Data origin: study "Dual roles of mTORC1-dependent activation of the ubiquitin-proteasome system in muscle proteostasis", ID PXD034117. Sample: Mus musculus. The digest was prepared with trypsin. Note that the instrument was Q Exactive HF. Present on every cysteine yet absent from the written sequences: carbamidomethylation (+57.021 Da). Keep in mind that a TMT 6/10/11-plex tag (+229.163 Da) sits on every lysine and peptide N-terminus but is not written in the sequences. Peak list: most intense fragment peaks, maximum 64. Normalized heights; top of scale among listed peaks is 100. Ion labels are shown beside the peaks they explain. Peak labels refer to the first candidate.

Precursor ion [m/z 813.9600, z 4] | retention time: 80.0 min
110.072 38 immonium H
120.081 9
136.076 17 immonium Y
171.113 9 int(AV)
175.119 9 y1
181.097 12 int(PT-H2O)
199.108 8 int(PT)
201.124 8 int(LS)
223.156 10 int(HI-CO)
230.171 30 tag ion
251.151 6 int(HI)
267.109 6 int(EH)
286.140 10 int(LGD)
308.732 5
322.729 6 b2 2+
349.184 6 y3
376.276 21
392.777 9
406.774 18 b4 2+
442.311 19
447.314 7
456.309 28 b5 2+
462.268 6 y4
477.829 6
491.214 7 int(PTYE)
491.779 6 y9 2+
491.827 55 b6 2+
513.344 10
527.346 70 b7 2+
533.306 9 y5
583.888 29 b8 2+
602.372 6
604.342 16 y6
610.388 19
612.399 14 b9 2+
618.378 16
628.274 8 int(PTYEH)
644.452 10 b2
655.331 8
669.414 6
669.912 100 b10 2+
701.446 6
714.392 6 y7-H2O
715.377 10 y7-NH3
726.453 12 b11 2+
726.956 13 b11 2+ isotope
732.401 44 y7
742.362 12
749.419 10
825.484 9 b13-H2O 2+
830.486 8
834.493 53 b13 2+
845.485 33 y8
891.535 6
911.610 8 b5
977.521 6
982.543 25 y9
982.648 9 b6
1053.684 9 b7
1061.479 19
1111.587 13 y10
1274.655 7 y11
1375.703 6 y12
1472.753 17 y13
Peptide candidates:
  GKPAVAALGDLTDLPTYEHIQAALSSR, probability 99%
Calculated monoisotopic mass: 3251.7920 Da; Precursor error: +5.8 ppm; Explained intensity: 80%; Bonds covered: 22 of 26; Protein's organism: Mus musculus; Order not shown by the fragments: G1-K2, P3-A4, T12-D13
Probable second peptide in the scan: YFDSFGDLSSASAIMGNAK, charge 3, m/z 813.75; its peaks: y1 = 376.276, y2 = 447.314, y4 = 618.378, b3 = 655.331, b4 = 742.362, y5 = 749.419, b7 = 1061.479